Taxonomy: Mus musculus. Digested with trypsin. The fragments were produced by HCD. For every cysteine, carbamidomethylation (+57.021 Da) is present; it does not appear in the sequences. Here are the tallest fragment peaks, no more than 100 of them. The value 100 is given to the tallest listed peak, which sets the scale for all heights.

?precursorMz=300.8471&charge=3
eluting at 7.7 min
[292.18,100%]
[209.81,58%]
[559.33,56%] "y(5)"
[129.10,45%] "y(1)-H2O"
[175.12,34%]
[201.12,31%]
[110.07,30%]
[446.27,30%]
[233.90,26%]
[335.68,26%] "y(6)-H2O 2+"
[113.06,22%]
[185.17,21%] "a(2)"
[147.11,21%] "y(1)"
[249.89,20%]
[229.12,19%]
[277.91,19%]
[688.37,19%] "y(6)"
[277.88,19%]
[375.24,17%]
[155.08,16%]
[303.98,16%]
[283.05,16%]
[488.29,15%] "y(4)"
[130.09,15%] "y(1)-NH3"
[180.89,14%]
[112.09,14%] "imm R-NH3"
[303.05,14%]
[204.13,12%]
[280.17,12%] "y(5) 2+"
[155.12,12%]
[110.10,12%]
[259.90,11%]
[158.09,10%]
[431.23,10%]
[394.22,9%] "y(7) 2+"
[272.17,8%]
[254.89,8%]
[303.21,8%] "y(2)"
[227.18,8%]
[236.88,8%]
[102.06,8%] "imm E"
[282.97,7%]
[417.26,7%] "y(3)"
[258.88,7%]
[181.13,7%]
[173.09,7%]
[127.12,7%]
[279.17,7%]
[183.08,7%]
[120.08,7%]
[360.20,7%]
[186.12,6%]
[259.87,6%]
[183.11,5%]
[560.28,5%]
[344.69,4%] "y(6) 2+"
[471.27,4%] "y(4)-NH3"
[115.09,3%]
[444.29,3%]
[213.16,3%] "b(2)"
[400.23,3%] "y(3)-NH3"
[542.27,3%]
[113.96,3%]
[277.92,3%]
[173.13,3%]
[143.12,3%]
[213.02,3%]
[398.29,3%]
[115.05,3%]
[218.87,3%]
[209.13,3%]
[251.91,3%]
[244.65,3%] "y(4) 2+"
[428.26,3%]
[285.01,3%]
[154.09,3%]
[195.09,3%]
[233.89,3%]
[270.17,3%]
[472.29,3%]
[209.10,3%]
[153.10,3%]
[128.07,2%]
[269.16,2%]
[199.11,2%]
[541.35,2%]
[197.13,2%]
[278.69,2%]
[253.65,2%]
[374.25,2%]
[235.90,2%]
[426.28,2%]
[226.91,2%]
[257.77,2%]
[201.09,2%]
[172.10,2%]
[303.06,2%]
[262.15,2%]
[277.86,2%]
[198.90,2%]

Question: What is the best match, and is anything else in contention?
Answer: IVEAANRK
Estimated probability: 0.99

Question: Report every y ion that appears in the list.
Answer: y1, y2, y3, y4, y5, y6 and y7.